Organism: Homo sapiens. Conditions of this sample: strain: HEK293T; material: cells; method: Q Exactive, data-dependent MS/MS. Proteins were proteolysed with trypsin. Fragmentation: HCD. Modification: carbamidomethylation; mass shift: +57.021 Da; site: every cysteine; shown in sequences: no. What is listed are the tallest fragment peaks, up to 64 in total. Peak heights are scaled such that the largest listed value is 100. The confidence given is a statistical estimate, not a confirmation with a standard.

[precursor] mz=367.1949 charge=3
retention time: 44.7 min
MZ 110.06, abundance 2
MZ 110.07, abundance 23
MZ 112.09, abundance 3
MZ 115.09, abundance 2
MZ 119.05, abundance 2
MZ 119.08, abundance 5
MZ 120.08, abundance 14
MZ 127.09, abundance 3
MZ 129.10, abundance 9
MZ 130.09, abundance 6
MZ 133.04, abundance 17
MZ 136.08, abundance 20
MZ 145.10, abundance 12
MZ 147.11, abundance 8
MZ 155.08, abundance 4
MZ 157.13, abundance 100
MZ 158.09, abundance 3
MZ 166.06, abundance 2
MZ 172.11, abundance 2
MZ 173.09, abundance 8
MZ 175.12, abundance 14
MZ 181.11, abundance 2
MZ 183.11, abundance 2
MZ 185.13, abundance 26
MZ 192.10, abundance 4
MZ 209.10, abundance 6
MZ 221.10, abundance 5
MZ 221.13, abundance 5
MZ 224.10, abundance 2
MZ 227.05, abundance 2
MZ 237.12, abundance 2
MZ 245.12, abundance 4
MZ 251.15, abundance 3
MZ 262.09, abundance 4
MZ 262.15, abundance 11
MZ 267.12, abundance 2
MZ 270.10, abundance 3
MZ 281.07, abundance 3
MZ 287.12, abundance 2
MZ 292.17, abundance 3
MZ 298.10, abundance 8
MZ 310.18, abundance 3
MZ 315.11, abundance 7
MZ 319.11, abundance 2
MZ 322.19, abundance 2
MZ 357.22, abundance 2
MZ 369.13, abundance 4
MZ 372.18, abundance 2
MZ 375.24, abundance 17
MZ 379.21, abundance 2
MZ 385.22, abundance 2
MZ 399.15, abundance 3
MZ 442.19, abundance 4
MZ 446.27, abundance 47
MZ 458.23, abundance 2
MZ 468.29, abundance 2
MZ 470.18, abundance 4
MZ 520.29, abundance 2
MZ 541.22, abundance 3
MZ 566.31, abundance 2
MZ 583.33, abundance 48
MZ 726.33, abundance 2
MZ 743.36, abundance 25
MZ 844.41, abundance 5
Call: ALATCHALSR
Probability correct: 99%
Runners-up: -
Modifications: only the fixed ones | Theoretical neutral mass: 1098.5604 Da | Precursor mass error: +2.2 ppm | Organism: Homo sapiens | Measured neutral mass: 1098.563 Da
Assigned peaks:
- Imm-H, 110.07
- Imm-R-NH3, 112.09
- Imm-C(cam), 133.04
- internal AT-CO, 145.10
- internal AT-H2O, 155.08
- a(2), 157.13
- y(1)-NH3, 158.09
- internal AT, 173.09
- y(1), 175.12
- internal HA-CO, 181.11
- b(2), 185.13
- internal HA, 209.10
- y(2)-NH3, 245.12
- internal TC, 262.09
- y(2), 262.15
- internal CH-CO, 270.10
- y(5)^2, 292.17
- internal CH, 298.10
- internal HAL, 322.19
- y(3)-H2O, 357.22
- internal CHA, 369.13
- y(6)^2, 372.18
- y(3), 375.24
- internal TCH, 399.15
- y(4), 446.27
- y(8)^2, 458.23
- internal ATCH, 470.18
- y(5)-NH3, 566.31
- y(5), 583.33
- y(6)-NH3, 726.33
- y(6), 743.36
- y(7), 844.41